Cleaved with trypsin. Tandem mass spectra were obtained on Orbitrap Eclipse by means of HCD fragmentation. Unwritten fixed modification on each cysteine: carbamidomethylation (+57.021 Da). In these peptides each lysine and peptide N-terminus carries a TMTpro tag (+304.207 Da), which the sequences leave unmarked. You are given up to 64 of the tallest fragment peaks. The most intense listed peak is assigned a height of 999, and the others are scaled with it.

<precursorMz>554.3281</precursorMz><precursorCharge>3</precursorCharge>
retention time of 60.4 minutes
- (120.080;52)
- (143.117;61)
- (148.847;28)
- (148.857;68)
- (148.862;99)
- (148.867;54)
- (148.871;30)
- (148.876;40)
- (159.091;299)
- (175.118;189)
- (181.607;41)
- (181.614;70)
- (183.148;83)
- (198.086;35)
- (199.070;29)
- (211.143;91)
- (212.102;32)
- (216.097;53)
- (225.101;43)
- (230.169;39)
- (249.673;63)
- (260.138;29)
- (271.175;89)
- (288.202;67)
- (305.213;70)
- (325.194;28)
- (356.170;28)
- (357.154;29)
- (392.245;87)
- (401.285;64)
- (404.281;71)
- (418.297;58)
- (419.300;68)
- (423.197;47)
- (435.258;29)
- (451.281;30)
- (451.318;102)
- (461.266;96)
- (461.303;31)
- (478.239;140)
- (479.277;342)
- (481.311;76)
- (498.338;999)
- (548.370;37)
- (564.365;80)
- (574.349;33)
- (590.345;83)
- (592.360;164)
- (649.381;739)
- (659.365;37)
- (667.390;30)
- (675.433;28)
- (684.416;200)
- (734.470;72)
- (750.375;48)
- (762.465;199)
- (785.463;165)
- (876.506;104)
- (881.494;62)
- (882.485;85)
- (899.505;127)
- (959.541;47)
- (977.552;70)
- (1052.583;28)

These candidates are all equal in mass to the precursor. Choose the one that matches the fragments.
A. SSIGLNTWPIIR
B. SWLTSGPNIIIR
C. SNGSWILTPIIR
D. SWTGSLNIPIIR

Choose A, SSIGLNTWPIIR. Matched fragment ions of the b and y series: 15 for A, 5 for B, 6 for C and 6 for D.

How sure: 99%
Fragment assignments:
ion	m/z
y4	498.338
b4	649.381
b2	479.277
immonium W	159.091
y5	684.416
b5	762.465
y1	175.118
y6	785.463
b3	592.360
y7	899.505
b6	876.506
b2-H2O	461.266
PI internal	211.143
y2-NH3	271.175
b1	392.245
y7-NH3	882.485
PI-CO internal	183.148
a3	564.365
y4-NH3	481.311
a5	734.470
b7	977.552
cleaved tag	305.213
y2	288.202
y3	401.285
y4++	249.673
y7-H2O	881.494
NT internal	216.097
b7-H2O	959.541
NT-H2O internal	198.086
b3-H2O	574.349
a2	451.281
y5-NH3	667.390
y9-NH3	1052.583